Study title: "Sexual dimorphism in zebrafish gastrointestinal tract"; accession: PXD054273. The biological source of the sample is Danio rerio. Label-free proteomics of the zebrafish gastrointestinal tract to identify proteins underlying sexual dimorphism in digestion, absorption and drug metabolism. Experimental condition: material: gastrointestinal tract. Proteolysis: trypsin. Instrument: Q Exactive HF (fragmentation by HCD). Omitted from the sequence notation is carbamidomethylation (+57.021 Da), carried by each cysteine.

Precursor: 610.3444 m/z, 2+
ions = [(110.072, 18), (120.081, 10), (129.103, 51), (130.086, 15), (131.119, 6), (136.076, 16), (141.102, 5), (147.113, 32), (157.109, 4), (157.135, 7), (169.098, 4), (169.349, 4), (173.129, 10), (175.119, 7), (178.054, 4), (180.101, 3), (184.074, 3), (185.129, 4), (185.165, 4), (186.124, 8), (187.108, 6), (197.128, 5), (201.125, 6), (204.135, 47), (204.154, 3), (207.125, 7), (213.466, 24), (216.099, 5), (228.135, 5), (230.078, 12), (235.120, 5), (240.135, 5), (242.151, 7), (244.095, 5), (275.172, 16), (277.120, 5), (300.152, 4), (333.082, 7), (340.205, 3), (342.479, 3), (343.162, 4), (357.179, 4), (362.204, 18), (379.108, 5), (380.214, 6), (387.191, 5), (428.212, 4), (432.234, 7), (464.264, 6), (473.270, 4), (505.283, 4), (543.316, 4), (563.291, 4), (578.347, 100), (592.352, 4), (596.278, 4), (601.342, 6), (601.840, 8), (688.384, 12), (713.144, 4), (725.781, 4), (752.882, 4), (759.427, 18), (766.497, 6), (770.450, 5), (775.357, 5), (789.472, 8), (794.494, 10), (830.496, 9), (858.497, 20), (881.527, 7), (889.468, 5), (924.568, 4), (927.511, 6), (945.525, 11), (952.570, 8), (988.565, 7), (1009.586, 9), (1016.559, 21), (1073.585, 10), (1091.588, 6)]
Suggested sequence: RLM[Oxidation]LSAAVSAGK
P(correct): 99%
Runners-up: none in contention
Molecular formula: C51H94N16O16S
Monoisotopic mass: 1218.6754 Da
Error: -1.0 ppm
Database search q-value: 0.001
Source protein: chitinase (chia.2, Q6P006)
Observed mass: 1218.674 Da
Marked peaks: 578.35 precursor-64^2, 129.10 y1-18, 204.14 y2, 147.11 y1, 1016.56 b10, 858.50 b8, 362.20 y4, 759.43 b7, 275.17 y3, 130.09 y1-17, 688.38 b6, 945.53 b9, 1073.59 b11, 794.49 b8-64, 830.50 a8, 1009.59 b11-64, 186.12 y2-18, 601.84 precursor-17^2, 988.57 a10, 881.53 b9-64, 242.15 internal AAV, 601.34 precursor-18^2, 380.21 b7^2, 927.51 b9-18, 464.26 b9-18^2, 187.11 y2-17, 216.10 internal SAG, 473.27 b9^2